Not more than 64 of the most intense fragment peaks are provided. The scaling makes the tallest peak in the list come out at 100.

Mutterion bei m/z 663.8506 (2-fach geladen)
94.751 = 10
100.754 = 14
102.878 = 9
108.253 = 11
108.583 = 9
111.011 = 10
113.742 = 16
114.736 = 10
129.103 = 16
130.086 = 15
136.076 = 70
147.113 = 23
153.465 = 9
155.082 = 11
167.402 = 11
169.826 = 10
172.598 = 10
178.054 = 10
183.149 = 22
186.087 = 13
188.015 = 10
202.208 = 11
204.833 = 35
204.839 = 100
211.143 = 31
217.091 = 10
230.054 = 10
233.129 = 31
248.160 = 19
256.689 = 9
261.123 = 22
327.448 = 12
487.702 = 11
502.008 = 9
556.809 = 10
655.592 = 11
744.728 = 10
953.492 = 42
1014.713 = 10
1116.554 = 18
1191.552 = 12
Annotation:
mz,ion
147.113,y1
248.160,y2
953.492,y8
1116.554,y9
211.143,b2
129.103,y1-H2O
130.086,y1-NH3
183.149,a2
136.076,imm Y
Top hit: LPYVEYKGETK (confidence 90%)
Modifications: none; Chemical formula: C62H95N13O19; Precursor mass error: -0.1 ppm; Bonds covered: 4 of 10; Order taken from the database: L1-P2, V4-E9

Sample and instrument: Digestion: trypsin. Instrument = Q Exactive.